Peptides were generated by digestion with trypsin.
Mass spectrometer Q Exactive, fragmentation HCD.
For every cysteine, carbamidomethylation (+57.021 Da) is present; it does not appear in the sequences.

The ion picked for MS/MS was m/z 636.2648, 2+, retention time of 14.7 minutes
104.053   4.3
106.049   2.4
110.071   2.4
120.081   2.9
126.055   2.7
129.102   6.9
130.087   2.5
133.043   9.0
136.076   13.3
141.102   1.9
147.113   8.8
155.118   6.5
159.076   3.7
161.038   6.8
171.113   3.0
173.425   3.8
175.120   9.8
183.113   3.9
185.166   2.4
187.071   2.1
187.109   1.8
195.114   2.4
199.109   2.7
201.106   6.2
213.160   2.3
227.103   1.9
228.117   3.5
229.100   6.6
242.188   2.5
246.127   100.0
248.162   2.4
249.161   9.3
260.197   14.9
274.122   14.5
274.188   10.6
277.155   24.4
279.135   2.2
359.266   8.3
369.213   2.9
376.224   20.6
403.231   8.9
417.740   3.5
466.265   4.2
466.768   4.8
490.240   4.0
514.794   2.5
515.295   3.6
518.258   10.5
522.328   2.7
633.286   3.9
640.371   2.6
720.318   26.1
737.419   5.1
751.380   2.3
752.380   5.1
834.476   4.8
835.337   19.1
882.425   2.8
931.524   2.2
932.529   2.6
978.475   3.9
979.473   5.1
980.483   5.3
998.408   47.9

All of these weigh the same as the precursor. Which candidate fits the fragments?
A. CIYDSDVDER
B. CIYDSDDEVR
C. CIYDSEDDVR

The peptide is CIYDSDDEVR (B).

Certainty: confident
Assigned peaks: a1+ at 133.043; imm(Y) at 136.076; y1+ at 175.120; a2+ at 246.127; IY-CO internal at 249.161; b2+ at 274.122; y2+ at 274.188; IY internal at 277.155; y3+ at 403.231; y4+ at 518.258; y5+ at 633.286; y6+ at 720.318; y7+ at 835.337; y8+ at 998.408